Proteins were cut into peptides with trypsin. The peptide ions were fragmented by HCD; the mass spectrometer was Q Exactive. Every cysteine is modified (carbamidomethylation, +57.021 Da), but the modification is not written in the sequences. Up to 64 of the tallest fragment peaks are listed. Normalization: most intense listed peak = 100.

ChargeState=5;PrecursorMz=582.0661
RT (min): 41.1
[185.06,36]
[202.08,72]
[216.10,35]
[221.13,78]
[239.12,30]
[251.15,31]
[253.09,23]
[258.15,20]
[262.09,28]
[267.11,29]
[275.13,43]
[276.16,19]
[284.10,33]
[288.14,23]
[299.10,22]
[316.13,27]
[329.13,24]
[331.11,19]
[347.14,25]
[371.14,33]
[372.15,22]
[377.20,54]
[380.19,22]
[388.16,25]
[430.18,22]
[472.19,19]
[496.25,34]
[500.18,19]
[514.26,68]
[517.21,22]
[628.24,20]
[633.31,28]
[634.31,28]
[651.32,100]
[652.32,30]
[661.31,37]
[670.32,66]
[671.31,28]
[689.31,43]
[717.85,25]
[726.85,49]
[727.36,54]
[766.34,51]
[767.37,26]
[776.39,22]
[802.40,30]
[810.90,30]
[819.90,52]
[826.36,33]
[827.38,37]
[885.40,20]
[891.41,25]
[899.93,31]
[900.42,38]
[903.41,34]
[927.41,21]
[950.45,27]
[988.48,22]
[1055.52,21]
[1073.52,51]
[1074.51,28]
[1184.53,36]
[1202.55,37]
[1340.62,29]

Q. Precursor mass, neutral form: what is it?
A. The value is 2905.294 Da, the product of (m/z − 1.00728) and 5.

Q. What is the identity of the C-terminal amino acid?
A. It is lysine (K).

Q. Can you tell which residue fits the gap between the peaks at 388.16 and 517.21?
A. Difference 129.05, in line with glutamate (E) (residue mass 129.04).

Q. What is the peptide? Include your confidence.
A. SNWEAGNTFTCSVLHEGLHN(deam)HHTEK
ID confidence: 99%

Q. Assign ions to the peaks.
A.
276.16  y2
377.20  y3
514.26  y4
651.32  y5
766.34  y6
903.41  y7
1073.52  y9
1202.55  y10
670.32  y11(2+)
726.85  y12(2+)
776.39  y13(2+)
819.90  y14(2+)
899.93  y15(2+)
950.45  y16(2+)
1074.51  y18(2+)
202.08  b2
388.16  b3
517.21  b4
258.15  y2-H2O
496.25  y4-H2O
633.31  y5-H2O
634.31  y5-NH3
885.40  y7-H2O
1055.52  y9-H2O
1184.53  y10-H2O
661.31  y11-H2O(2+)
717.85  y12-H2O(2+)
810.90  y14-H2O(2+)
891.41  y15-NH3(2+)
185.06  b2-NH3
371.14  b3-NH3
500.18  b4-NH3
628.24  b6-NH3
239.12  int HT
251.15  int LH
253.09  int HN(deam)
262.09  int TC
267.11  int HE
275.13  int HH
288.14  int WE-CO
316.13  int WE
329.13  int CSV-H2O
347.14  int CSV
380.19  int LHE
727.36  y12(2+) iso1
900.42  y15(2+) iso1

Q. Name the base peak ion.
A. The signal at m/z 651.32 is annotated y5: the last 5 residues (HHTEK), charge 1+.

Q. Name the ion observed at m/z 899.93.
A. m/z 899.93 is assigned as y15(2+), that is, the last 15 residues (CSVLHEGLHNHHTEK), charge 2+.

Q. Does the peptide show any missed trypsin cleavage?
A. There are none.

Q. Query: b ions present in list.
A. b2, b3 and b4.